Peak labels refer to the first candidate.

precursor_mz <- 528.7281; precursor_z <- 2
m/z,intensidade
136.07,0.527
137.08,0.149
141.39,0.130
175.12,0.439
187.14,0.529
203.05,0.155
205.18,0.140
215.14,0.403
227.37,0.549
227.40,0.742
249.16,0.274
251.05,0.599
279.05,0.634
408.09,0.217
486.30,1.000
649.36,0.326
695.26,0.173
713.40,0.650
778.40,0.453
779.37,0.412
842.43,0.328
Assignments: 486.30 is y4, 279.05 is b2, 251.05 is a2, 187.14 is internal LT-CO, 136.07 is immonium Y, 778.40 is y6, 175.12 is y1, 215.14 is internal LT, 649.36 is y5, 408.09 is b3, 137.08 is immonium Y M+1
Top candidate: C[Methylthio]EEYPLTR
Match confidence: 98%
Mods: methylthio (MMTS) blocking on C1 | Formula: C44H69N11O15S2 | Matched intensity: 60% | Cleavages seen: 4 of 7 | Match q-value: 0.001 | Species: Homo sapiens | Measured neutral mass: 1055.442 Da | Residues the ladder does not order: C1-E2, P5-T7

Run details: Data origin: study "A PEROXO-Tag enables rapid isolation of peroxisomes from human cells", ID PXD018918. The sample was taken from Homo sapiens. Protein digestion was performed with trypsin. Spectra from Q Exactive HF-X.